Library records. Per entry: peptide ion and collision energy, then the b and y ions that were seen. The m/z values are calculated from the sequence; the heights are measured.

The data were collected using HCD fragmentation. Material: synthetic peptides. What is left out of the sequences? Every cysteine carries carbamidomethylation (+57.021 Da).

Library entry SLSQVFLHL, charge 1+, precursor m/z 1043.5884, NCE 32
912.494 = 22% b8
843.472 = 6% y7
775.435 = 10% b7
756.440 = 1% y6
662.351 = 22% b6
628.382 = 11% y5
529.313 = 29% y4
515.282 = 27% b5
416.214 = 20% b4
382.245 = 28% y3
288.155 = 5% b3
269.161 = 100% y2
201.123 = 15% b2

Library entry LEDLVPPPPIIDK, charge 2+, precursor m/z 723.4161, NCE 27
1203.698 = 1% y11
975.587 = 4% y9
876.519 = 100% y8
779.466 = 5% y7
682.413 = 7% y6
570.313 = 11% b5
471.245 = 16% b4
438.763 = 6% y8(2+)
358.161 = 20% b3
243.134 = 4% b2

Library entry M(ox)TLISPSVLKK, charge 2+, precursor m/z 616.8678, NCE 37
1085.693 = 6% y10
984.645 = 27% y9
871.561 = 46% y8
758.477 = 69% y7
671.445 = 45% y6
574.392 = 6% y5
487.360 = 6% y4
388.292 = 23% y3
362.174 = 39% b3
336.226 = 3% y6(2+)
275.208 = 27% y2
249.090 = 100% b2
147.113 = 10% y1

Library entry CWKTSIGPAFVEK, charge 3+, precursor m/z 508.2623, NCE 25
860.488 = 2% y8
833.397 = 22% b7
776.376 = 24% b6
747.404 = 100% y7
690.382 = 68% y6
681.874 = 4% y12(2+)
663.292 = 27% b5
624.316 = 2% b11(2+)
593.329 = 42% y5
588.835 = 13% y11(2+)
576.260 = 5% b4
574.781 = 2% b10(2+)
522.292 = 29% y4
501.247 = 9% b9(2+)
465.729 = 1% b8(2+)
430.747 = 4% y8(2+)
417.202 = 5% b7(2+)
388.692 = 7% b6(2+)
374.205 = 68% y7(2+)
347.117 = 9% b2
345.695 = 87% y6(2+)
332.150 = 2% b5(2+)
276.155 = 6% y2
147.113 = 12% y1

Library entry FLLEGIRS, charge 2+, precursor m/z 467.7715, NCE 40
787.467 = 20% y7
674.383 = 100% y6
561.299 = 22% y5
432.257 = 11% y4
375.235 = 9% y3
261.160 = 9% b2

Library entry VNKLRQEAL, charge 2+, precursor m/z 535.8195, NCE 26
971.563 = 12% y8
939.537 = 10% b8
868.500 = 14% b7
857.520 = 50% y7
739.457 = 5% b6
729.425 = 63% y6
616.341 = 32% y5
611.399 = 7% b5
486.285 = 80% y8(2+)
470.272 = 100% b8(2+)
460.240 = 3% y4
455.298 = 10% b4
434.754 = 38% b7(2+)
429.264 = 50% y7(2+)
370.232 = 2% b6(2+)
342.214 = 5% b3
214.119 = 28% b2
203.139 = 12% y2
132.102 = 10% y1

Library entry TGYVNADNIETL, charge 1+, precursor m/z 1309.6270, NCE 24
1178.532 = 30% b11
1151.558 = 3% y10
1077.485 = 43% b10
988.495 = 5% y9
948.442 = 100% b9
889.426 = 18% y8
835.358 = 22% b8
775.383 = 7% y7
721.315 = 24% b7
606.288 = 17% b6
535.251 = 5% b5
421.208 = 4% b4
362.192 = 1% y3
322.140 = 4% b3

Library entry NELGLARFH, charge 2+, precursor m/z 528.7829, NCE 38
942.516 = 2% y8
901.489 = 2% b8
813.473 = 41% y7
754.421 = 4% b7
700.389 = 83% y6
643.367 = 13% y5
530.283 = 21% y4
471.761 = 1% y8(2+)
459.246 = 7% y3
414.198 = 3% b4
407.240 = 8% y7(2+)
357.177 = 11% b3
350.698 = 5% y6(2+)
322.187 = 3% y5(2+)
303.145 = 6% y2
244.093 = 52% b2
156.077 = 100% y1

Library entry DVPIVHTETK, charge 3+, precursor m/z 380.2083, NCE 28
827.462 = 24% y7
714.378 = 89% y6
615.310 = 50% y5
478.251 = 32% y4
462.761 = 100% y8(2+)
414.235 = 13% y7(2+)
357.693 = 16% y6(2+)
308.158 = 5% y5(2+)
248.160 = 34% y2
215.103 = 32% b2
147.113 = 24% y1

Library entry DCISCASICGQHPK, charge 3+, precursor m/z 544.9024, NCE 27
1157.519 = 1% y10
997.488 = 11% y9
926.451 = 15% y8
839.419 = 11% y7
794.281 = 3% b7
759.337 = 2% y13(2+)
726.335 = 40% y6
707.249 = 2% b6
679.321 = 80% y12(2+)
636.212 = 1% b5
622.779 = 100% y11(2+)
579.263 = 21% y10(2+)
566.305 = 15% y5
509.283 = 1% y4
499.248 = 7% y9(2+)
476.181 = 3% b4
463.729 = 3% y8(2+)
420.213 = 3% y7(2+)
389.149 = 5% b3
381.224 = 5% y3
363.671 = 7% y6(2+)
276.065 = 51% b2
244.166 = 17% y2

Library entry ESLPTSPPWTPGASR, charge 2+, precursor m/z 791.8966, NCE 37
1253.627 = 30% y12
1156.575 = 16% y11
1055.527 = 28% y10
968.495 = 100% y9
871.442 = 49% y8
774.389 = 14% y7
627.317 = 3% y12(2+)
588.310 = 17% y6
528.266 = 2% b5
487.262 = 41% y5
484.751 = 67% y9(2+)
436.225 = 14% y8(2+)
427.219 = 5% b4
390.210 = 3% y4
330.166 = 2% b3
262.151 = 3% y2
217.082 = 8% b2
175.119 = 7% y1

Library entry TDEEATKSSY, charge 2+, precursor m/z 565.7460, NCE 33
1029.437 = 11% y9
949.411 = 5% b9
914.410 = 27% y8
862.379 = 7% b8
785.368 = 28% y7
656.325 = 47% y6
585.288 = 41% y5
546.204 = 5% b5
484.240 = 38% y4
475.167 = 8% b4
346.124 = 25% b3
269.113 = 13% y2
217.082 = 100% b2
182.081 = 40% y1

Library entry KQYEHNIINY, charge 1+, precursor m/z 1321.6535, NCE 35
1193.559 = 2% y9
1140.580 = 23% b9
1065.500 = 6% y8
1026.537 = 50% b8
913.453 = 100% b7
902.437 = 4% y7
800.369 = 91% b6
773.394 = 33% y6
686.326 = 92% b5
636.335 = 1% y5
549.267 = 18% b4
420.224 = 9% b3
409.208 = 2% y3
296.124 = 3% y2
257.161 = 5% b2